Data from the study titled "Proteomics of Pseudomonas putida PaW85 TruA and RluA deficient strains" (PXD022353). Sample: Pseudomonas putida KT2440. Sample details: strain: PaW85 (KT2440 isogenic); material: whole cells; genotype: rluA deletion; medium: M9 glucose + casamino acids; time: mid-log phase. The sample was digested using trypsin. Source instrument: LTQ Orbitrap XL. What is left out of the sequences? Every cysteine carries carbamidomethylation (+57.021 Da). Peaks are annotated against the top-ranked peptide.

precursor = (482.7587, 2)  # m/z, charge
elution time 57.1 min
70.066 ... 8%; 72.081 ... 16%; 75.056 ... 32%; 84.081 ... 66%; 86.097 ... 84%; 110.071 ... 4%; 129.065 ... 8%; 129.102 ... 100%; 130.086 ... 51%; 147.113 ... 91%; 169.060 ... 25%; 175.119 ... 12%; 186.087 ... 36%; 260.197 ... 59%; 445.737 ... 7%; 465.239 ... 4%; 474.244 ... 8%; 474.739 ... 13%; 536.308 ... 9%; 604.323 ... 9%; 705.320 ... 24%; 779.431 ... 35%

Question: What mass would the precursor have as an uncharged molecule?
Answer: 963.503 Da, the result of (m/z minus 1.00728) times 2.

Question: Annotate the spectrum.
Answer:
y1	147.113
y2	260.197
y4	536.308
y6	779.431
b2	186.087
b6	705.320
y1-H2O	129.102
y1-NH3	130.086
y7-NH3++	445.737
b2-NH3	169.060
precursor-NH3++	474.244
Imm-K-NH3	84.081
Imm-L/I	86.097

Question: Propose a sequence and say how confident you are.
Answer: GQDKFEIK - firm, 99%